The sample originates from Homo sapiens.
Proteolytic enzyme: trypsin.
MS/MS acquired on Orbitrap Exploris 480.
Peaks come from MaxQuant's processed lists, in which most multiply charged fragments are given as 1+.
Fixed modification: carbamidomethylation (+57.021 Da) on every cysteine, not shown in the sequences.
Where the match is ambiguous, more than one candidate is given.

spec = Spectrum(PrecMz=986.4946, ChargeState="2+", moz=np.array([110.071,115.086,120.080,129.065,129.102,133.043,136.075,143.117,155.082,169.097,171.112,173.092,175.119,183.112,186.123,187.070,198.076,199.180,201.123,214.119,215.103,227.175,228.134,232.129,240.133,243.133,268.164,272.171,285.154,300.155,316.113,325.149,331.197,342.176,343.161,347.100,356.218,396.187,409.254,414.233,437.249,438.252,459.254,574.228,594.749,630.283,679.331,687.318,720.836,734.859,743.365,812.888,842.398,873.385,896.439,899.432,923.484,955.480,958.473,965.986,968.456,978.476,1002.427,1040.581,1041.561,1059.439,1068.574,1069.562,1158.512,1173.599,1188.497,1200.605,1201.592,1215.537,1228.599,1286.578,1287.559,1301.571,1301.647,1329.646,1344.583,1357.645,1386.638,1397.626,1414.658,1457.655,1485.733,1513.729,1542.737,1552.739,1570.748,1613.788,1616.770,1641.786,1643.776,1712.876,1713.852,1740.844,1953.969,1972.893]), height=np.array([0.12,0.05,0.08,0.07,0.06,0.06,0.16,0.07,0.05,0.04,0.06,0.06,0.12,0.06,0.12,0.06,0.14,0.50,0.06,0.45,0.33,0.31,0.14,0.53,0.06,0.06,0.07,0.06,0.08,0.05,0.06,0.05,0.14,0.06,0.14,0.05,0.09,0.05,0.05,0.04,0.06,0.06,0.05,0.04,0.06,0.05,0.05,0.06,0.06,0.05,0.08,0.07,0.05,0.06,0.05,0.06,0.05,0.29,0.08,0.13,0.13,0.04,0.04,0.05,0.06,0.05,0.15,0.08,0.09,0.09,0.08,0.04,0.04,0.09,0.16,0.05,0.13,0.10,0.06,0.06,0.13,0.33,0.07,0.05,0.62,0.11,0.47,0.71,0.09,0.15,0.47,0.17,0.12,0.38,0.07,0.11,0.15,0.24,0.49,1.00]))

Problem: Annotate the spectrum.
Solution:
  232.13 y2
  331.20 y3
  459.25 y5
  1173.60 y11
  1301.65 y12
  1616.77 y15
  227.18 b2
  356.22 b3
  955.48 b8
  1068.57 b9
  1228.60 b10
  1357.65 b11
  679.33 b11^2
  1414.66 b12
  1513.73 b13
  1570.75 b14
  1641.79 b15
  1740.84 b16
  214.12 y2-H2O
  215.10 y2-NH3
  1542.74 y14-NH3
  1397.63 b12-NH3
  1552.74 b14-H2O
  812.89 b15-NH3^2
  199.18 a2
  1200.61 a10
  1329.65 a11
  1485.73 a13
  1613.79 a15
  129.07 int(GA)
  143.12 int(AV-CO)
  171.11 int(AV)
  187.07 int(EG)
  228.13 int(VGA)
  243.13 int(LE)
  285.15 int(AVN)
  300.16 int(LEG)
  316.11 int(EGE)
  342.18 int(GAVN)
  343.16 int(EGVG)
  347.10 int(CEG)
  133.04 C(cam) immonium

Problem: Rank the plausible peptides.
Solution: LLEGEEQRLCEGVGAVNV - 99%

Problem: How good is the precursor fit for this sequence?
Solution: The theoretical value, m/z 986.4938, yields a relative error of +0.8 ppm.

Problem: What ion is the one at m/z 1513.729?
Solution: The peak at m/z 1513.729 comes from b13, that is, the first 13 residues (LLEGEEQRLCEGV), charge 1+.

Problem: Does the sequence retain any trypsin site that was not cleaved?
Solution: The sequence shows 1: after R8.

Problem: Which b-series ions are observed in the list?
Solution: b2, b3, b8, b9, b10, b11, b12, b13, b14, b15 and b16.